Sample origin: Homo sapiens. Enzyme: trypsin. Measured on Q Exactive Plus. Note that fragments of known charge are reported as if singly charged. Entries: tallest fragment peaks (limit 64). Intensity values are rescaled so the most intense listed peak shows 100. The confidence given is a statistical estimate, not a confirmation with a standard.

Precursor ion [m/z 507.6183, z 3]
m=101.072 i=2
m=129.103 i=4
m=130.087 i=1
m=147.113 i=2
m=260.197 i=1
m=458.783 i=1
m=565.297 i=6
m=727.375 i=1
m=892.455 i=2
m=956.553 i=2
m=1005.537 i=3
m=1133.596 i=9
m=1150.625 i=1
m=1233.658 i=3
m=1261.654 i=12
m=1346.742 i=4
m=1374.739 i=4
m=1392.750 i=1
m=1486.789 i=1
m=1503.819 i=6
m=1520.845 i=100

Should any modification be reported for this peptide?
Nope.

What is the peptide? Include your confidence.
RRHDAQQLQQLK (confident, 99%)

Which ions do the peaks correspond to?
101.072: immonium Q, 129.103: y1-18, 130.087: y1-17, 147.113: y1, 260.197: y2, 565.297: b4, 892.455: b7, 956.553: y8, 1005.537: b8, 1133.596: b9, 1233.658: a10, 1261.654: b10, 1346.742: y11-18, 1374.739: b11, 1520.845: parent

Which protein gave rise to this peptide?
Retinitis pigmentosa 9 protein (RP9, Q8TA86), residues 35 to 46.

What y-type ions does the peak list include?
y1, y2 and y8.

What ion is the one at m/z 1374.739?
That peak, m/z 1374.739, is b11: the first 11 residues (RRHDAQQLQQL), charge 1+.